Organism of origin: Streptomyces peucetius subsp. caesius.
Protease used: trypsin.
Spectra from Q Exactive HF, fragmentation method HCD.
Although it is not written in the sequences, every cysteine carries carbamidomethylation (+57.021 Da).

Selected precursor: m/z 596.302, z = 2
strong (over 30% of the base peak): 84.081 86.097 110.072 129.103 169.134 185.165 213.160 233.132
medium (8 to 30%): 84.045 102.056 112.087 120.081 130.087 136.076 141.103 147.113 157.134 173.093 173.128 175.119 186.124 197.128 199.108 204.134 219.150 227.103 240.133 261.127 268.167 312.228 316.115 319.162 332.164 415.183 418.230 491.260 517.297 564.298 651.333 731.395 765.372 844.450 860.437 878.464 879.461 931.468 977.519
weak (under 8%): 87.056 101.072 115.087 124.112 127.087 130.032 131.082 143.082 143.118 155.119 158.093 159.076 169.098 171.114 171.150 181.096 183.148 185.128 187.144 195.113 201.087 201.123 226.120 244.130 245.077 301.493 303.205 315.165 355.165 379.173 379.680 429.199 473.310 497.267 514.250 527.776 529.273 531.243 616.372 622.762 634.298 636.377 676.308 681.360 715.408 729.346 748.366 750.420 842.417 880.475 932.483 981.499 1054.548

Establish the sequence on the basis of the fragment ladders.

At charge 2+, a precursor m/z of 596.302 gives a neutral mass of 1190.589 Da.

y series read C-terminus first; origin at water plus a proton (19.018):
y1 147.113: +128.095 = K
y2 204.134: +57.021 = G
y3 319.162: +115.028 = D
y4 418.230: +99.068 = V
y5 517.297: +99.067 = V
y6 616.372: +99.075 = V
y7 731.395: +115.023 = D
y8 860.437: +129.042 = E
y9 931.468: +71.031 = A
Delta mass, final y ion to intact peptide (MH+): 260.13 = a gap (could be L/I + M(+15.99), or P + Y, in either order)

b ions: N-terminus first, starting mass one proton (1.007):
b2 261.127: +260.120 = a gap (could be L/I + M(+15.99), or P + Y, in either order)
b3 332.164: +71.037 = A

Sequence with mass gaps: [gap 260.120]AEDVVVDGK.

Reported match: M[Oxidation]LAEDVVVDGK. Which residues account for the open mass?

260.120: M[Oxidation]L, 260.119 by calculation
Whole peptide: calculated 1190.585 Da, measured 1190.589.

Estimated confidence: confident, 99%
Explained peaks:
147.11  y1
204.13  y2
319.16  y3
418.23  y4
517.30  y5
616.37  y6
731.40  y7
860.44  y8
931.47  y9
261.13  b2
332.16  b3
129.10  y1-H2O
130.09  y1-NH3
186.12  y2-H2O
197.13  b2-CH4SO
268.17  b3-CH4SO
233.13  a2
564.30  precursor-CH4SO 2+
316.12  internal AED
415.18  internal AEDV
429.20  internal LAED
84.05  immonium E-H2O
84.08  immonium K-NH3
86.10  immonium L/I
102.06  immonium E